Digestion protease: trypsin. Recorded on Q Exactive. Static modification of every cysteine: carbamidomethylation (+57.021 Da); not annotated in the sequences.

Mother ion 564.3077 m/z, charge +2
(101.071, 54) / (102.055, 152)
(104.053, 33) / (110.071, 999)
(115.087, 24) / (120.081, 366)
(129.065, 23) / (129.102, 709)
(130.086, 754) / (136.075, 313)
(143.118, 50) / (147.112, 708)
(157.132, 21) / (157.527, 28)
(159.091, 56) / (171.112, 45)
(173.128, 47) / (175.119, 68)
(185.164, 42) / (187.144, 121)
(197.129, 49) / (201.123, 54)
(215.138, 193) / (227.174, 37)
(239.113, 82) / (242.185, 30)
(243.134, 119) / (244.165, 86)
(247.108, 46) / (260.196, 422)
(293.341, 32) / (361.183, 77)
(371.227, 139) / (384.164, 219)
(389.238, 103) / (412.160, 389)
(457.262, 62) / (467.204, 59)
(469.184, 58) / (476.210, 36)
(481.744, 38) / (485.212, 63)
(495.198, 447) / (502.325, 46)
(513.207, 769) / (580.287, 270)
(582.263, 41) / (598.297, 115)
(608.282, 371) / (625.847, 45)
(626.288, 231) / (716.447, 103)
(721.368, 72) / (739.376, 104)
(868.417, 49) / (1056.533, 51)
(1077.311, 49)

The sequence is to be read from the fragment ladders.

The precursor appears at m/z 564.3077 with charge 2+; its neutral mass is 1126.601 Da.

Stepping through the y ions from the C-terminus, beginning from water plus a proton (19.018):
y1 147.112: +128.094 = K
y2 260.196: +113.084 = L/I
y3 389.238: +129.042 = E
y4 502.325: +113.087 = L/I
y6 716.447: +214.122 = a mass that would fit L/I + T
From the final y ion to the full peptide (MH+): 411.16 = a gap, left open

Stepping through the b ions from the N-terminus, beginning from a proton (1.007):
b ion 412.160: +411.153 = a gap, left open
b ion 513.207: +101.047 = T
b ion 626.288: +113.081 = L/I
b ion 739.376: +113.088 = L/I
b ion 868.417: +129.041 = E
Step from the final b ion to the whole peptide (MH+ - H2O): 241.18 = a mass that would fit K + L/I

The steps fix [411.153 Da]TLLELK, where a mass stands for residues that they leave open. L = Leu or Ile.

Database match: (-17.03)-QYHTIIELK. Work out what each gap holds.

411.153 Da is (-17.03)-QYH, whose residues add up to 411.154.
Peptide mass: 1126.602 Da (calculated).

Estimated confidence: very strong, 99%
Ions assigned:
Imm-H: 110.071
b4+: 513.207
y1-NH3+: 130.086
y1-H2O+: 129.102
y1+: 147.112
b4-H2O+: 495.198
y2+: 260.196
b3+: 412.160
b5-H2O+: 608.282
Imm-Y: 136.075
b5+: 626.288
a3+: 384.164
TI internal: 215.138
Imm-E: 102.055
y3-H2O+: 371.227
TI-CO internal: 187.144
IE internal: 243.134
a5+: 598.297
b6+: 739.376
y6+: 716.447
y3+: 389.238
HT internal: 239.113
b6-H2O++: 361.183
b6-H2O+: 721.368
a4+: 485.212
TIIE internal: 457.262
Imm-Q: 101.071
b7+: 868.417
TI-H2O internal: 197.129
a2+: 247.108
y4+: 502.325
II internal: 227.174
y2-H2O+: 242.185